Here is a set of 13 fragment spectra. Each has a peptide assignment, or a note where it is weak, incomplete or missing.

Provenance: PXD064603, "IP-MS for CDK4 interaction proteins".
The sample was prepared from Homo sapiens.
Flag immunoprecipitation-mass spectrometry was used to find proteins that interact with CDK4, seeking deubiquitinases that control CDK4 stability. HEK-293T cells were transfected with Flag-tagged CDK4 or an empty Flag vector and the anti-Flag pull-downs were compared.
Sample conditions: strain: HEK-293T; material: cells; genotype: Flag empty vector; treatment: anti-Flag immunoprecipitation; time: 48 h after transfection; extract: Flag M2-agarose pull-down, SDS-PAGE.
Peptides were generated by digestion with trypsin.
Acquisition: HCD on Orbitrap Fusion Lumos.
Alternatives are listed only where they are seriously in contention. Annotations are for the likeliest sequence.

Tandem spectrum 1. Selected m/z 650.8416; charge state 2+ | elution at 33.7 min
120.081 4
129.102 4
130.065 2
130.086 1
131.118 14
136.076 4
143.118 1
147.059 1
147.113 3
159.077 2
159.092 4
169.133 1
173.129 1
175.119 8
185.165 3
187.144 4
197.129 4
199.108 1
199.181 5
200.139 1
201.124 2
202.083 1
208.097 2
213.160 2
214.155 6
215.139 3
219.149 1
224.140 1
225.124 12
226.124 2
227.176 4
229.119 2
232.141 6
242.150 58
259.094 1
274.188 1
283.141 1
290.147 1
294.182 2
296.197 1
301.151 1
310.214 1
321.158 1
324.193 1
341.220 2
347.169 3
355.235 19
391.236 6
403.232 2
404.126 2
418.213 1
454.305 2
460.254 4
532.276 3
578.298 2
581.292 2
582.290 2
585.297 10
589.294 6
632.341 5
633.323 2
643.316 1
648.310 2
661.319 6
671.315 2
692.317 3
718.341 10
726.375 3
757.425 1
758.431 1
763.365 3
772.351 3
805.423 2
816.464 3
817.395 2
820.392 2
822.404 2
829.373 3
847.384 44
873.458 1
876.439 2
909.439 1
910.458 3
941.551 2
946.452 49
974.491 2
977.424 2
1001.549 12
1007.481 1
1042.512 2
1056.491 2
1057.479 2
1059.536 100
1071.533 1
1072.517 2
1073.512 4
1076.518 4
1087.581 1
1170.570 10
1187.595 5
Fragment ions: [(175.119, "y1"), (347.169, "y2"), (460.254, "y3"), (589.294, "y4"), (718.341, "y5"), (847.384, "y6"), (946.452, "y7"), (1059.536, "y8"), (1187.595, "y9"), (242.150, "b2"), (355.235, "b3"), (454.305, "b4"), (829.373, "y6-H2O"), (1042.512, "y8-NH3"), (1170.570, "y9-NH3"), (585.297, "y9-H2O^2"), (224.140, "b2-H2O"), (225.124, "b2-NH3"), (214.155, "a2"), (185.165, "int. LV-CO"), (201.124, "int. VE-CO"), (213.160, "int. LV"), (229.119, "int. VE"), (259.094, "int. EE"), (341.220, "int. QLV")]
Call: IQLVEEELD[Carbamidomethyl]R (confidence 0.35) or IQLVE[Carbamidomethyl]EELDR (confidence 0.20) or IQLVEEE[Carbamidomethyl]LDR (confidence 0.10)
The peaks do not settle the modification site.
Observed mass: 1299.669 Da

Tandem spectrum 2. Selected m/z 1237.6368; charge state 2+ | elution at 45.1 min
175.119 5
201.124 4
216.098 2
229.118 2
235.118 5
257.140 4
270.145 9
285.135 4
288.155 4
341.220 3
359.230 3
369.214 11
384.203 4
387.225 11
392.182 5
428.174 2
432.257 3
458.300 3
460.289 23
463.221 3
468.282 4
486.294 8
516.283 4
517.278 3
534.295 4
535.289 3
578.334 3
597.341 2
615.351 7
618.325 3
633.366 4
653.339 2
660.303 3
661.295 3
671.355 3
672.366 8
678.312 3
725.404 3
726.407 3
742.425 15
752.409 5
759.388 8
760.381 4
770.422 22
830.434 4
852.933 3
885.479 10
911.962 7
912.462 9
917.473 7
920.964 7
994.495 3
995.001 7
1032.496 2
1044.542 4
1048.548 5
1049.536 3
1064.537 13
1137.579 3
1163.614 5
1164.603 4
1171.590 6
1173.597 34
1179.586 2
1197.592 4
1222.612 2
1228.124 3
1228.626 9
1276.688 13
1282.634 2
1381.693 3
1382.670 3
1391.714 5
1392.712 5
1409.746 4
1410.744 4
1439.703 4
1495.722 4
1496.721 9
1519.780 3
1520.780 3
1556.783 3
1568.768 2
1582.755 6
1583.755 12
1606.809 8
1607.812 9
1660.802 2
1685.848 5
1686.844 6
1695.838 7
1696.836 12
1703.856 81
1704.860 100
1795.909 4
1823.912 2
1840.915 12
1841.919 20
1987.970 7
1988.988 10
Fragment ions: [(175.119, "y1"), (460.289, "y4"), (672.366, "y6"), (759.388, "y7"), (830.434, "y8"), (917.473, "y9"), (1064.537, "y10"), (1163.614, "y11"), (1276.688, "y12"), (1391.714, "y13"), (1519.780, "y14"), (760.381, "y14^2"), (1606.809, "y15"), (1703.856, "y16"), (1840.915, "y17"), (920.964, "y17^2"), (1987.970, "y18"), (994.495, "y18^2"), (201.124, "b2"), (288.155, "b3"), (387.225, "b4"), (486.294, "b5"), (633.366, "b6"), (770.422, "b7"), (1197.592, "b11"), (1409.746, "b13"), (1685.848, "y16-H2O"), (1686.844, "y16-NH3"), (1823.912, "y17-NH3"), (911.962, "y17-H2O^2"), (912.462, "y17-NH3^2"), (270.145, "b3-H2O"), (369.214, "b4-H2O"), (468.282, "b5-H2O"), (615.351, "b6-H2O"), (752.409, "b7-H2O"), (1179.586, "b11-H2O"), (1392.712, "b13-NH3"), (359.230, "a4"), (458.300, "a5"), (742.425, "a7"), (1228.124, "precursor-H2O^2"), (1228.626, "precursor-NH3^2"), (216.098, "int. SQ"), (229.118, "int. DL"), (235.118, "int. HP"), (257.140, "int. FH-CO"), (285.135, "int. FH"), (384.203, "int. VFH"), (428.174, "int. PSQD"), (995.001, "y18^2 iso1"), (1410.744, "b13 iso1"), (1520.780, "y14 iso1"), (1607.812, "y15 iso1"), (1704.860, "y16 iso1"), (1841.919, "y17 iso1"), (1988.988, "y18 iso1")]
Call: VTSVVFHPSQDLVFSASPDATIR selected as M+1 (confidence 0.90)
Molecular formula: C111H173N29O35
Theoretical neutral mass: 2472.2649 Da
Protein: Pre-mRNA-processing factor 19 (PRPF19, Q9UMS4)
Location: 267-289
Observed mass: 2473.259 Da (M+1 peak)
Order not shown by the fragments: V1-T2, P18-D19, A20-I22

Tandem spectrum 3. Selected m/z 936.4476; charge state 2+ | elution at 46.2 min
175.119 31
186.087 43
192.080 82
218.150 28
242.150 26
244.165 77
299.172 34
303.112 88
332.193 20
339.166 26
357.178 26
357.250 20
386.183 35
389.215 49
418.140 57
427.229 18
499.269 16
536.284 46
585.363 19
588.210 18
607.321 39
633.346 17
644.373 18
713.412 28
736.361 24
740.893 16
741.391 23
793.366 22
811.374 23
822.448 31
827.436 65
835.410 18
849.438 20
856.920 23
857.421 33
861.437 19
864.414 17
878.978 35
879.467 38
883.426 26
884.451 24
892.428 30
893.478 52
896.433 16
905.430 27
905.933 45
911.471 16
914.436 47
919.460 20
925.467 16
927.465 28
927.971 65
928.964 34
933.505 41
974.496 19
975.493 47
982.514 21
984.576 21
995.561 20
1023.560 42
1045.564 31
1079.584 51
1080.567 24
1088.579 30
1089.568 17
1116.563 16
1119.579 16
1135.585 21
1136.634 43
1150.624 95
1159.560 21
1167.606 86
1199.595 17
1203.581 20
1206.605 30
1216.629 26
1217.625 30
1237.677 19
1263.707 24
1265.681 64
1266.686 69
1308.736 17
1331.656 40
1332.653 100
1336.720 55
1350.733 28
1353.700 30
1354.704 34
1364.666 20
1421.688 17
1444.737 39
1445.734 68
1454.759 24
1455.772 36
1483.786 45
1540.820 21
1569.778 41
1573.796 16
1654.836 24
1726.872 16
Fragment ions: [(244.165, "y2"), (357.250, "y3"), (585.363, "y5"), (713.412, "y6"), (933.505, "y8"), (1080.567, "y9"), (1167.606, "y10"), (1266.686, "y11"), (1353.700, "y12"), (1454.759, "y13"), (1569.778, "y14"), (303.112, "b2"), (418.140, "b3"), (588.210, "b5-H2O"), (1354.704, "y12 iso1"), (1455.772, "y13 iso1")]
Call: [Carbamyl]-MQDTSVSFGYQLDLPK (confidence 0.80)
Observed mass: 1870.881 Da

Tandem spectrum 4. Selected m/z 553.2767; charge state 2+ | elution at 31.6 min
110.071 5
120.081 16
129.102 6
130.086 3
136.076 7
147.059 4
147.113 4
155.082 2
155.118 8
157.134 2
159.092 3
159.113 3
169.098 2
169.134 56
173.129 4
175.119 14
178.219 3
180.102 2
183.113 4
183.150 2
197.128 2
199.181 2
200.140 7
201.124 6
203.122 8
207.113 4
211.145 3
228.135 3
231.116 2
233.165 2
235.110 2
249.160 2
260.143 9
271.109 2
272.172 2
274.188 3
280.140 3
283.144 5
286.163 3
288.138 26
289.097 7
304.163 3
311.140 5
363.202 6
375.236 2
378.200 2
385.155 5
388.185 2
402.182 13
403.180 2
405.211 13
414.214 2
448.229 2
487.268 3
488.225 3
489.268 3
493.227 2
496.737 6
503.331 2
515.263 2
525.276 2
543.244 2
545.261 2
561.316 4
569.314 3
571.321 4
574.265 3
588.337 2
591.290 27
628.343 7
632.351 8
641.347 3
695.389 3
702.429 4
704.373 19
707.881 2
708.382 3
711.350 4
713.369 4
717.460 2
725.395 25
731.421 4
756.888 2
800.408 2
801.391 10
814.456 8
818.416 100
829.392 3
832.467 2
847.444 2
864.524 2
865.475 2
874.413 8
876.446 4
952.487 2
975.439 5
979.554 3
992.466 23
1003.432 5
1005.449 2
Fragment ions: none made
Call: unidentified
Observed mass: 1104.539 Da

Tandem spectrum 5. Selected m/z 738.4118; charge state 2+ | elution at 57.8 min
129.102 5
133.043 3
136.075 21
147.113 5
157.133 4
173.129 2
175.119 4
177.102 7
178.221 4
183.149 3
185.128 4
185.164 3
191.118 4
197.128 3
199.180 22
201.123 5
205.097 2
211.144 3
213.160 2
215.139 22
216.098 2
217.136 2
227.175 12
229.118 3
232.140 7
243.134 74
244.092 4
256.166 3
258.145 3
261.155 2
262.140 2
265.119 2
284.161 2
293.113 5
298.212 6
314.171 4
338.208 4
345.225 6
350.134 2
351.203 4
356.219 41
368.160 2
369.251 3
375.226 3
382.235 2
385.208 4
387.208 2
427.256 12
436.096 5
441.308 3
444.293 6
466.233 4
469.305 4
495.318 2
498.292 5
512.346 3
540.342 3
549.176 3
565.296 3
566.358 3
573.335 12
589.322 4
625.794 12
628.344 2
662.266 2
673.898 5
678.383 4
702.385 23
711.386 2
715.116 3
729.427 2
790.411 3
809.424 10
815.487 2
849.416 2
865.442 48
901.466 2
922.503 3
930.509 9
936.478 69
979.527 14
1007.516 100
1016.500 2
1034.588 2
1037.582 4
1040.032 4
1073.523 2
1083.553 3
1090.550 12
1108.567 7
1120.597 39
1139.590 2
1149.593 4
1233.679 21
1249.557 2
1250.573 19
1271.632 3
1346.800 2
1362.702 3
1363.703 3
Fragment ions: none made
Call: unassigned
Observed mass: 1474.809 Da

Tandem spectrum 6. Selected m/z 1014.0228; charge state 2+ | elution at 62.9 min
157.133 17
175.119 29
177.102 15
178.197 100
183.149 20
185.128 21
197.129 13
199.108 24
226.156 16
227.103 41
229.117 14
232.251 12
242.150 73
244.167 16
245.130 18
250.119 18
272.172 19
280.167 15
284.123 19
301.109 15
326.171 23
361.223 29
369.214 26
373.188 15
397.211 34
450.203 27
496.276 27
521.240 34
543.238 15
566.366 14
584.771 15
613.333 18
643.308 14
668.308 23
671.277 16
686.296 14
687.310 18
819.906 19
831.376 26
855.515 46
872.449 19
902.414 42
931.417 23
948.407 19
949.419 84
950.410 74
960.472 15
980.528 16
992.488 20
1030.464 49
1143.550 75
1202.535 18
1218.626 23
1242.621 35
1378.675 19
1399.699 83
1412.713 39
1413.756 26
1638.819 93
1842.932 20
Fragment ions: [(450.203, "y3"), (521.240, "y4"), (668.308, "y5"), (831.376, "y6"), (902.414, "y7"), (1030.464, "y8"), (1143.550, "y9"), (1242.621, "y10"), (1412.713, "y12"), (1638.819, "y14"), (819.906, "y14^2"), (1842.932, "y16"), (185.128, "b2"), (242.150, "b3"), (157.133, "a2"), (284.123, "int. PEG"), (397.211, "int. PEGL"), (496.276, "int. PEGLV")]
Call: ALGFPEGLVIQAYFAC[Carbamidomethyl]E[Methyl]K (confidence 0.85)
Molecular formula: C95H143N21O26S
Theoretical neutral mass: 2026.0234 Da
Mass error: +3.8 ppm
Protein: UV excision repair protein RAD23 homolog B (RAD23B, P54727)
Location: 375-392
Observed mass: 2026.031 Da
Order not shown by the fragments: A1-L2, P5-E6, G7-L8, C16-K18

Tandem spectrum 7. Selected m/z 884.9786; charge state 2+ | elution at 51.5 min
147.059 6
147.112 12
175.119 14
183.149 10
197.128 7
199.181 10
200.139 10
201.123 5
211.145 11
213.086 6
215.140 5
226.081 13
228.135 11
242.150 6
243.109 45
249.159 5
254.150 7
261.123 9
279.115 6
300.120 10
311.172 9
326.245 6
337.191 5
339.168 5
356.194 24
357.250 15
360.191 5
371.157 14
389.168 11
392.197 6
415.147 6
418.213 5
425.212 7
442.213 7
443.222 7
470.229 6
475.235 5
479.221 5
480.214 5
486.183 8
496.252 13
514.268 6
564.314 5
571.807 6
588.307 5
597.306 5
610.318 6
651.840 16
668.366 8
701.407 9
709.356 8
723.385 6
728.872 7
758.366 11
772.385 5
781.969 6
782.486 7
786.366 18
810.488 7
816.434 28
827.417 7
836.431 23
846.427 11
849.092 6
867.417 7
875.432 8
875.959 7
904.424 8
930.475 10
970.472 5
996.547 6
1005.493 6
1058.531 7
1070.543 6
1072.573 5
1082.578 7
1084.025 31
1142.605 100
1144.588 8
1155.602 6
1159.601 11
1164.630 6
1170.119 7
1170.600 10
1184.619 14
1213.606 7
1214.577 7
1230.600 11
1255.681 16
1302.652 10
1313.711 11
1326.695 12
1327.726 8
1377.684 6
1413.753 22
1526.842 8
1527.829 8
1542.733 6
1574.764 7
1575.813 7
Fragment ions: [(147.112, "y1"), (357.250, "y3"), (701.407, "y6"), (1142.605, "y10"), (571.807, "y10^2"), (1255.681, "y11"), (1413.753, "y13"), (1526.842, "y14"), (243.109, "b2"), (356.194, "b3"), (443.222, "b4"), (514.268, "b5"), (226.081, "b2-NH3"), (339.168, "b3-NH3"), (425.212, "b4-H2O"), (496.252, "b5-H2O"), (610.318, "b6-NH3"), (875.959, "precursor-H2O^2"), (442.213, "int. LPAC[Carbamidomethyl]")]
Call: NQLSALPAC[Carbamidomethyl]LC[Propionamide]GLPLK (confidence 0.70)
Observed mass: 1767.943 Da

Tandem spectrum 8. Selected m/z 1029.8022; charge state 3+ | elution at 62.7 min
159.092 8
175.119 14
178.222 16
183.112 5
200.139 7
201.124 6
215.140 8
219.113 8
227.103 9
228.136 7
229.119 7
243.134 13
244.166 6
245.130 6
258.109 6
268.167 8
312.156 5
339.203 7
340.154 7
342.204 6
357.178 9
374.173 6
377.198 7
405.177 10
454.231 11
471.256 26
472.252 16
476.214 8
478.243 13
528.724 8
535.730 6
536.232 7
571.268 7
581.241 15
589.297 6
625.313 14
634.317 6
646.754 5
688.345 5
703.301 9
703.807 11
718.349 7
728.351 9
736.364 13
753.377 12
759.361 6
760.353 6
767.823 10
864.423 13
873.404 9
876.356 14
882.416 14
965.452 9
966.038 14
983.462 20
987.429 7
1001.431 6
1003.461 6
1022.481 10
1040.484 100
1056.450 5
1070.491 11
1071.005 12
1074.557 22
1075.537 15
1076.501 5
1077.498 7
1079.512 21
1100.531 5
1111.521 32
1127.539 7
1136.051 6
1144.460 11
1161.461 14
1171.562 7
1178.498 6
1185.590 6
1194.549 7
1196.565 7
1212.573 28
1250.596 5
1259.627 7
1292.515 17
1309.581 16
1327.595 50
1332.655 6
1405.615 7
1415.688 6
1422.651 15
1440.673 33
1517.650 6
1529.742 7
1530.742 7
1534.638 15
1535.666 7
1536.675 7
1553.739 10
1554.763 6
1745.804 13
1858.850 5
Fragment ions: [(175.119, "y1"), (377.198, "y3"), (478.243, "y4"), (625.313, "y5"), (753.377, "y6"), (882.416, "y7"), (983.462, "y8"), (1040.484, "y9"), (1111.521, "y10"), (1212.573, "y11"), (1327.595, "y12"), (1440.673, "y13"), (1553.739, "y14"), (228.136, "b2"), (357.178, "b3"), (571.268, "b5"), (1001.431, "b8"), (1161.461, "b9"), (1292.515, "b10"), (1405.615, "b11"), (1534.638, "b12"), (965.452, "y8-H2O"), (1022.481, "y9-H2O"), (1194.549, "y11-H2O"), (1309.581, "y12-H2O"), (1422.651, "y13-H2O"), (340.154, "b3-NH3"), (1144.460, "b9-NH3"), (200.139, "a2"), (201.124, "int. VE-CO"), (215.140, "int. LE-CO"), (229.119, "int. VE"), (243.134, "int. LE"), (245.130, "int. ML"), (258.109, "int. EQ"), (342.204, "int. ILD"), (374.173, "int. MLE"), (405.177, "int. EQF")]
Call: QVEVDC[Propionamide]QQC[Carbamidomethyl]MLEILDTAGTEQFTAMR (confidence 0.70)
Observed mass: 3086.385 Da

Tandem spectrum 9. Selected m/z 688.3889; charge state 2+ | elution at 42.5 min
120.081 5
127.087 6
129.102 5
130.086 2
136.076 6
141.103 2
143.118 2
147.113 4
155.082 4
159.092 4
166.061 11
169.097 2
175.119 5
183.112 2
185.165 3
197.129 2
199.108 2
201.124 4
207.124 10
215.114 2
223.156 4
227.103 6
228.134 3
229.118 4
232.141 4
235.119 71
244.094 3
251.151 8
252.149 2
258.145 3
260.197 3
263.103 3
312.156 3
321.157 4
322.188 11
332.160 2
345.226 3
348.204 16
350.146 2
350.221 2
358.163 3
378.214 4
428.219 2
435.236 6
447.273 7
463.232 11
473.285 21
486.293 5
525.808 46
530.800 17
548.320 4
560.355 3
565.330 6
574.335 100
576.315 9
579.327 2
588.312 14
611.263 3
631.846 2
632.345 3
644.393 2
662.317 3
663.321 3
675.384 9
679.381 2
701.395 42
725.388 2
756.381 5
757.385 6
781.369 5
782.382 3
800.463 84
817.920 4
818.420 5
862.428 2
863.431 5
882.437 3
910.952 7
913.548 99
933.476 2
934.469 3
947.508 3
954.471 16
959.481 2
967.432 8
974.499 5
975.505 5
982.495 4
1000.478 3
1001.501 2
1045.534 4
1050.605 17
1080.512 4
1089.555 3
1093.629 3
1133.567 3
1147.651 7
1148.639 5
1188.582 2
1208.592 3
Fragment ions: none made
Call: no confident match
Observed mass: 1374.763 Da

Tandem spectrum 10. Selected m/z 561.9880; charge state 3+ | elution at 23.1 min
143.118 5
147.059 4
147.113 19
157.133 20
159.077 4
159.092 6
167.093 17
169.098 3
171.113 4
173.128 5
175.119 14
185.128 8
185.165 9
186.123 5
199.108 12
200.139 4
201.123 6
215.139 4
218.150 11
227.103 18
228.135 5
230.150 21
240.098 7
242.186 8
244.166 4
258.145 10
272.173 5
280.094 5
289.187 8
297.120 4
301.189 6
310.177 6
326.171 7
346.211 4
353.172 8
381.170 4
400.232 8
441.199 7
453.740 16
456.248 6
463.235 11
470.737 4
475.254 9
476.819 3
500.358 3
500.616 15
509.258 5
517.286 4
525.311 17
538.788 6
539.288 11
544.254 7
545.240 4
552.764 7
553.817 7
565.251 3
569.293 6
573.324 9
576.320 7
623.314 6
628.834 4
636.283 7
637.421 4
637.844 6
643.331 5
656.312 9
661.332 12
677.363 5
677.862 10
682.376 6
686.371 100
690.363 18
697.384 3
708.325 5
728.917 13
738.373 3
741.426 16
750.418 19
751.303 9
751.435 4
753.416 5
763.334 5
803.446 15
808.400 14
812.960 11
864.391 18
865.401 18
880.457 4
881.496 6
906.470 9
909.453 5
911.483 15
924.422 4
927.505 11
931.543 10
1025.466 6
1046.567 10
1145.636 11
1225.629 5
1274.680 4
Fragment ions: none made
Call: unidentified
Observed mass: 1682.942 Da

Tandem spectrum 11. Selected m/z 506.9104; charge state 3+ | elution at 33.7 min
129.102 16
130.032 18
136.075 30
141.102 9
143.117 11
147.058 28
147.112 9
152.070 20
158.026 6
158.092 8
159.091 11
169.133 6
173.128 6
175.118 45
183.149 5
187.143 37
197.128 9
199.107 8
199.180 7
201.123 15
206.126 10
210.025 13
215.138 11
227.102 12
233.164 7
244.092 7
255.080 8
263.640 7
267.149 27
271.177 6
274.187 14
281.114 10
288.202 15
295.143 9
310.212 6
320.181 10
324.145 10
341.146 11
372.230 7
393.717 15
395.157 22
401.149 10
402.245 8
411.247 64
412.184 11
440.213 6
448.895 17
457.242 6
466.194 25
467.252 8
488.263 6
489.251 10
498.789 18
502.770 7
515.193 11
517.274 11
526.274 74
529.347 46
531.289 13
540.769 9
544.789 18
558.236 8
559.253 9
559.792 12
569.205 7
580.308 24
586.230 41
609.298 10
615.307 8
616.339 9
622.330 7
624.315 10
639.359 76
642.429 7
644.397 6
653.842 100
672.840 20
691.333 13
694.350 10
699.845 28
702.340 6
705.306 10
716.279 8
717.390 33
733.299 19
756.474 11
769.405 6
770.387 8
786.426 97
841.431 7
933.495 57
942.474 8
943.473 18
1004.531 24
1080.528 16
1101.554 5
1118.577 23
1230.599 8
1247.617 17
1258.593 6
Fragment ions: [(175.118, "y1"), (274.187, "y2"), (411.247, "y3"), (206.126, "y3^2"), (526.274, "y4"), (263.640, "y4^2"), (639.359, "y5"), (320.181, "y5^2"), (786.426, "y6"), (393.717, "y6^2"), (933.495, "y7"), (467.252, "y7^2"), (1004.531, "y8"), (502.770, "y8^2"), (1118.577, "y9"), (559.792, "y9^2"), (1247.617, "y10"), (624.315, "y10^2"), (672.840, "y11^2"), (448.895, "y11^3"), (401.149, "b3"), (515.193, "b4"), (586.230, "b5"), (733.299, "b6"), (158.092, "y1-NH3"), (622.330, "y5-NH3"), (769.405, "y6-NH3"), (1101.554, "y9-NH3"), (1230.599, "y10-NH3"), (615.307, "y10-H2O^2"), (569.205, "b5-NH3"), (716.279, "b6-NH3"), (147.058, "a1"), (558.236, "a5"), (705.306, "a6"), (199.107, "int. PE-CO"), (227.102, "int. PE"), (244.092, "int. EN"), (267.149, "int. FF-CO"), (295.143, "int. FF"), (341.146, "int. PEN"), (412.184, "int. PENA"), (559.253, "int. PENAF")]
Call: C[Propionamide]PENAFFLDHVR (confidence 0.90)
Molecular formula: C68H99N19O19S
Theoretical neutral mass: 1517.7085 Da
Mass error: +0.6 ppm
Protein: Unconventional myosin-Ic (MYO1C, O00159)
Location: 802-813
Observed mass: 1517.709 Da
Order not shown by the fragments: none

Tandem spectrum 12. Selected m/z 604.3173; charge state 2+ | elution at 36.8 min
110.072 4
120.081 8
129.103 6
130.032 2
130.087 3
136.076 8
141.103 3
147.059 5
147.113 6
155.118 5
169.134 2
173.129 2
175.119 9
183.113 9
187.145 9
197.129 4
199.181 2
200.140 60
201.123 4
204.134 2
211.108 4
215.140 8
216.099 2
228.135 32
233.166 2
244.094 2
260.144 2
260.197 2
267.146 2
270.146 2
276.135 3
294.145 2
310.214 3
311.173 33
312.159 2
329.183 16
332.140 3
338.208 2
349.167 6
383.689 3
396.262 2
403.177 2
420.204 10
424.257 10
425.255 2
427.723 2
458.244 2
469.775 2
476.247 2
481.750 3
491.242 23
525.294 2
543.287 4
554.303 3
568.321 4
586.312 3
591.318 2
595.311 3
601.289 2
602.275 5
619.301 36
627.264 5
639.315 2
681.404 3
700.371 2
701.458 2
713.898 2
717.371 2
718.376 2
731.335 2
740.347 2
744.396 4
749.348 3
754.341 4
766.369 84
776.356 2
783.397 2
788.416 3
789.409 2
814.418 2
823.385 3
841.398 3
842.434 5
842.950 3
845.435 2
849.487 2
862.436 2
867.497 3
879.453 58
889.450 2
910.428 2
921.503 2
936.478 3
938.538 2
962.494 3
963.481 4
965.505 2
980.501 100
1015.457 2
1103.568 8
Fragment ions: [(175.119, "y1"), (349.167, "y2"), (420.204, "y3"), (491.242, "y4"), (619.301, "y5"), (766.369, "y6"), (383.689, "y6^2"), (879.453, "y7"), (980.501, "y8"), (228.135, "b2"), (329.183, "b3"), (332.140, "y2-NH3"), (403.177, "y3-NH3"), (602.275, "y5-NH3"), (749.348, "y6-NH3"), (962.494, "y8-H2O"), (963.481, "y8-NH3"), (481.750, "y8-H2O^2"), (211.108, "b2-NH3"), (311.173, "b3-H2O"), (312.159, "b3-NH3"), (424.257, "b4-H2O"), (700.371, "b6-NH3"), (200.140, "a2"), (595.311, "precursor-H2O^2"), (187.145, "int. LT-CO"), (197.129, "int. LT-H2O"), (215.140, "int. LT"), (276.135, "int. FQ"), (120.081, "immonium F")]
Call: NLTLFQAAC[Propionamide]R (confidence 0.75)
Observed mass: 1206.620 Da

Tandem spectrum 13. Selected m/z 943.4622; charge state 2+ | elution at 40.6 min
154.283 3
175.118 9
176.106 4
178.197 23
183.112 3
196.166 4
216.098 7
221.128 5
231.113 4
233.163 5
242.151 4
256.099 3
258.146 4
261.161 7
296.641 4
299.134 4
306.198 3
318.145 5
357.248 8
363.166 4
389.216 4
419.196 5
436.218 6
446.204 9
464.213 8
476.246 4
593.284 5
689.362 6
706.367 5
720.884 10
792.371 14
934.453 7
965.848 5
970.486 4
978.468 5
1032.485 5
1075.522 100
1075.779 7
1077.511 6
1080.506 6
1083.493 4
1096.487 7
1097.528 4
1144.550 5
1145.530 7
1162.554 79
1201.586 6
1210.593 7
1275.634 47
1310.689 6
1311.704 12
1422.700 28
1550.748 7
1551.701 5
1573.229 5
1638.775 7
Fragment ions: [(175.118, "y1"), (792.371, "y6"), (978.468, "y8"), (1075.522, "y9"), (1162.554, "y10"), (1275.634, "y11"), (1422.700, "y12"), (1550.748, "y14"), (464.213, "b5"), (1144.550, "y10-H2O"), (1145.530, "y10-NH3"), (231.113, "b2-H2O"), (318.145, "b3-H2O"), (446.204, "b5-H2O"), (221.128, "a2"), (436.218, "a5"), (934.453, "precursor-H2O^2"), (216.098, "int. SGA"), (233.163, "int. FL-CO"), (261.161, "int. FL"), (363.166, "int. SGAF"), (389.216, "int. GAFL")]
Call: FTSGAFLSPSVSVQE[Methyl]C[Carbamidomethyl]R (confidence 0.85)
Molecular formula: C82H128N22O27S
Theoretical neutral mass: 1884.9040 Da
Mass error: +3.1 ppm
Protein: Nuclear pore complex protein Nup98-Nup96 (NUP98, P52948)
Location: 1053-1069
Observed mass: 1884.910 Da
Order not shown by the fragments: F1-S3, G4-A5, S10-V11, S12-C16